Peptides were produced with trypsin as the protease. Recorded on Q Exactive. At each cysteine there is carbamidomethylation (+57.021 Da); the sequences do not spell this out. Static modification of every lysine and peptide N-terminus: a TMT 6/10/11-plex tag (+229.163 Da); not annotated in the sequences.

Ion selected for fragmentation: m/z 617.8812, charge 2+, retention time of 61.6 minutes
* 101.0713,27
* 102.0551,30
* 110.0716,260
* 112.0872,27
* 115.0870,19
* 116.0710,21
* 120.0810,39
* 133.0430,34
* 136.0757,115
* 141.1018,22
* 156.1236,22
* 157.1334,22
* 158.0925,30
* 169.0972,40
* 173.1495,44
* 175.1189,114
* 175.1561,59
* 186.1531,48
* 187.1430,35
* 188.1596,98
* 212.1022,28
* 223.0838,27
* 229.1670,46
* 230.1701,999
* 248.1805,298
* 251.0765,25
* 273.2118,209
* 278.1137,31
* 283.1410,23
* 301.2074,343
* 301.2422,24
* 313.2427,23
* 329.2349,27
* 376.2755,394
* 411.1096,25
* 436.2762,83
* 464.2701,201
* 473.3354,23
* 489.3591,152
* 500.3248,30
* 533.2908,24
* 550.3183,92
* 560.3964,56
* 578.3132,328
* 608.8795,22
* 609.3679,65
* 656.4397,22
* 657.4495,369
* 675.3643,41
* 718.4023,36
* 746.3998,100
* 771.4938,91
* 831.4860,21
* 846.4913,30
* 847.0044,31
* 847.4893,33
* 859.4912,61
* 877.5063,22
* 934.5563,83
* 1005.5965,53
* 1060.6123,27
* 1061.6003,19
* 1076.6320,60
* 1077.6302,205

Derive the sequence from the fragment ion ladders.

The precursor has m/z 617.8812 and charge 2+, which gives a neutral mass of 1233.748 Da.

The y-ion series, read from the C-terminus, with a start of 19.018 (water plus a proton):
y1 376.2755: +357.2577 = K(+229.16)
y2 489.3591: +113.0836 = L/I
y3 560.3964: +71.0373 = A
y4 657.4495: +97.0531 = P
y5 771.4938: +114.0443 = N
y6 934.5563: +163.0625 = Y
Difference between MH+ and the last y ion: 300.20 = A with the terminal +229.16

From the N-terminus, the b series, with one proton (1.007) as its origin:
b1 301.2074: +300.2001 = A with the terminal +229.16
b2 464.2701: +163.0627 = Y
b3 578.3132: +114.0431 = N
b4 675.3643: +97.0511 = P
b5 746.3998: +71.0355 = A
b6 859.4912: +113.0914 = L/I
Delta mass, final b ion to full peptide (MH+ minus water): 357.25 = K(+229.16)

Result: AYNPALK, 1233.749 Da (calculated). Note that the steps do not separate L from I.

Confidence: 99%
Peak identities: 136.08 imm Y, 141.10 int(PA-CO), 169.10 int(PA), 212.10 int(NP), 230.17 tag ion, 273.21 a1, 278.11 int(YN), 283.14 int(NPA), 301.21 b1, 376.28 y1, 436.28 a2, 464.27 b2, 489.36 y2, 550.32 a3, 560.40 y3, 578.31 b3, 608.88 prec-H2O^2, 609.37 prec-NH3^2, 657.45 y4, 675.36 b4, 746.40 b5, 771.49 y5, 859.49 b6, 934.56 y6